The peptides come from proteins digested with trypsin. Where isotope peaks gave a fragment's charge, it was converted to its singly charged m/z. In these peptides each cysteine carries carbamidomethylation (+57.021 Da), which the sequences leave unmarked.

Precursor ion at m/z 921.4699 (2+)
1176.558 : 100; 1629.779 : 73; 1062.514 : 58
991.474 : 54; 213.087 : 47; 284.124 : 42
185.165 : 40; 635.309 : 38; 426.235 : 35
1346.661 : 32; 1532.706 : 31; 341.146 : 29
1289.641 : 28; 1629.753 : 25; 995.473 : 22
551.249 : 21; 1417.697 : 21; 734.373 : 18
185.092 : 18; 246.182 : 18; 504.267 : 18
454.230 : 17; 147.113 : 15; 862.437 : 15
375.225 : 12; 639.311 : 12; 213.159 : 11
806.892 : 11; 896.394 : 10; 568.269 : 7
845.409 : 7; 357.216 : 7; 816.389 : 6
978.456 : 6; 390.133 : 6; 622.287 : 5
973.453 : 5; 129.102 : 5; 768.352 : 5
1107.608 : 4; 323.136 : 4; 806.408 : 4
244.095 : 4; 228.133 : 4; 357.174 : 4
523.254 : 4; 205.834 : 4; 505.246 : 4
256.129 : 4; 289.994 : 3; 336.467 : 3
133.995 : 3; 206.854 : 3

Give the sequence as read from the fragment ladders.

The neutral mass of the precursor (m/z 921.4699, 2+) is 1840.925 Da.

Starting from water plus a proton (19.018), the y series reads from the C-terminus:
y1 147.113: +128.095 = K
y2 246.182: +99.069 = V
y3 375.225: +129.043 = E
y4 504.267: +129.042 = E
y5 635.309: +131.042 = M
y6 734.373: +99.064 = V
y7 862.437: +128.064 = Q
y8 991.474: +129.037 = E
y9 1062.514: +71.040 = A
y10 1176.558: +114.044 = N
y11 1289.641: +113.083 = L/I
y12 1346.661: +57.020 = G
y13 1417.697: +71.036 = A
y15 1629.779: +212.082 = a gap consistent with D + P
From the final y ion to the full peptide (MH+): 212.15 = a gap consistent with L/I + V

These steps get as far as [gap 212.15][gap 212.082]AGLNAEQVMEEVK, leaving the gaps open. L = Leu or Ile.

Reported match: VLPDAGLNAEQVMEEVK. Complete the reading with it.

212.15 Da is VL, whose residues add up to 212.152.
212.082 Da is PD, whose residues add up to 212.080.
Its calculated mass is 1840.924 Da, and the precursor gives 1840.925.

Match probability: 0.99
Assigned peaks:
* 129.102 = y1-H2O+
* 147.113 = y1+
* 185.092 = internal PD-CO
* 185.165 = a2+
* 213.087 = internal PD
* 213.159 = b2+
* 228.133 = internal LN
* 244.095 = internal DAG
* 246.182 = y2+
* 284.124 = internal PDA
* 341.146 = internal PDAG
* 357.216 = y3-H2O+
* 375.225 = y3+
* 390.133 = internal MEE
* 454.230 = internal PDAGL
* 504.267 = y4+
* 523.254 = y9-NH3++
* 568.269 = internal PDAGLN
* 635.309 = y5+
* 734.373 = y6+
* 845.409 = y7-NH3+
* 862.437 = y7+
* 991.474 = y8+
* 1062.514 = y9+
* 1176.558 = y10+
* 1289.641 = y11+
* 1346.661 = y12+
* 1417.697 = y13+
* 1629.779 = y15+